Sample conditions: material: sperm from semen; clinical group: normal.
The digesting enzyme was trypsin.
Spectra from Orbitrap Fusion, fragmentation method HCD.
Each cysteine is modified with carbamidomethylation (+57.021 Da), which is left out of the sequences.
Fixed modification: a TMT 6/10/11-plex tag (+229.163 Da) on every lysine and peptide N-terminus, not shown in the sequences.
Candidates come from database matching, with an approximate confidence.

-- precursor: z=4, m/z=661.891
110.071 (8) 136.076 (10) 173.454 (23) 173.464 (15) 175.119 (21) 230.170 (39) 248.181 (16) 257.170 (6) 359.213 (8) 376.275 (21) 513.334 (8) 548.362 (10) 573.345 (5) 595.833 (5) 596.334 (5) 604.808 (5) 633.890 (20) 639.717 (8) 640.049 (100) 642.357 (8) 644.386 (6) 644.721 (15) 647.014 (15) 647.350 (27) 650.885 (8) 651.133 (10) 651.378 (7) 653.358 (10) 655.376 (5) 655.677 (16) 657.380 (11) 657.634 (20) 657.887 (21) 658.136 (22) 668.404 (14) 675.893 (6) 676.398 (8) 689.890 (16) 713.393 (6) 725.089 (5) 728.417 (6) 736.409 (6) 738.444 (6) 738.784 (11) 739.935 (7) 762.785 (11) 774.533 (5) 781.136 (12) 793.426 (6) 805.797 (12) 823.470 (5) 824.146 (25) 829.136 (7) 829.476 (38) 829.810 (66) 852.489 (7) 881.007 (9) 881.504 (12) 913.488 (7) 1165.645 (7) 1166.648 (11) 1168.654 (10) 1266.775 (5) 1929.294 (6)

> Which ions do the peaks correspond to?
- 175.119: y1
- 642.357: y5
- 713.393: y6
- 1266.775: y9
- 633.890: y9(2+)
- 725.089: y15(3+)
- 762.785: y16(3+)
- 359.213: b1
- 573.345: b3
- 736.409: b4
- 793.426: b5
- 689.890: b8(2+)
- 644.721: b11(3+)
- 668.404: b12(3+)
- 738.444: b14(3+)
- 781.136: b15(3+)
- 824.146: b16(3+)
- 657.634: precursor-NH3(4+)
- 136.076: Y immonium
- 230.170: intact tag
- 657.887: precursor-NH3(4+)+i
- 658.136: precursor-NH3(4+)+2i
- 738.784: b14(3+)+i

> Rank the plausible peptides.
EITYGNNKPVKAPLQER (confident)